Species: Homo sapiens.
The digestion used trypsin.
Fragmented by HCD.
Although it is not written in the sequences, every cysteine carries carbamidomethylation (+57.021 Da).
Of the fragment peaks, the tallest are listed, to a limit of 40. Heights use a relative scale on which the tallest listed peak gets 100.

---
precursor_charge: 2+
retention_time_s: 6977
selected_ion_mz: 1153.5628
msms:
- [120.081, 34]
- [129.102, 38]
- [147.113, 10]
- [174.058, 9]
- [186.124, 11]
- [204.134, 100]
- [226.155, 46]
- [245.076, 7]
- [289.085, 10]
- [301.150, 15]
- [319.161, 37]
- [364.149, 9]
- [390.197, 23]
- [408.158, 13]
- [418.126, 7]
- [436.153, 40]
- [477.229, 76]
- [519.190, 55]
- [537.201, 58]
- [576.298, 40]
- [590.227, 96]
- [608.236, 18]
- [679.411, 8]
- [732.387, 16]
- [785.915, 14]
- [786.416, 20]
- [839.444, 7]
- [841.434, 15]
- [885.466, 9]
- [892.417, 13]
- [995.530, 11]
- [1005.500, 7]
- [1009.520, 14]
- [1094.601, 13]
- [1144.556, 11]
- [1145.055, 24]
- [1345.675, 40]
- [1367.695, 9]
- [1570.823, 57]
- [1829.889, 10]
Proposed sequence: (ac)-MDFTAQPKPATALCGVVSADGK - almost certain, 99%
Formula: C99H160N26O33S2; Monoisotopic mass: 2305.1083 Da; Error: +1.2 ppm; Share of listed intensity explained: 94%; Bond coverage: 16 of 21; Protein match: Sister chromatid cohesion protein PDS5 homolog A (PDS5A, Q29RF7); Neutral mass: 2305.111 Da; Order not shown by the fragments: P7-K8, P9-A12, G15-V16
What each peak is:
mz,ion
147.11,y1
204.13,y2
319.16,y3
390.20,y4
477.23,y5
576.30,y6
732.39,y8
892.42,y9
1005.50,y10
1345.68,y14
1570.82,y16
785.92,y16^2+
885.47,y18^2+
1009.52,y20^2+
174.06,b1
289.09,b2
436.15,b3
537.20,b4
608.24,b5
1829.89,b17
129.10,y1-H2O
186.12,y2-H2O
301.15,y3-H2O
841.43,y17-NH3^2+
519.19,b4-H2O
590.23,b5-H2O
408.16,a3
1144.56,precursor-H2O^2+
1145.06,precursor-NH3^2+
226.16,int PK
364.15,int DFT
120.08,imm(F)
786.42,y16^2+ M+1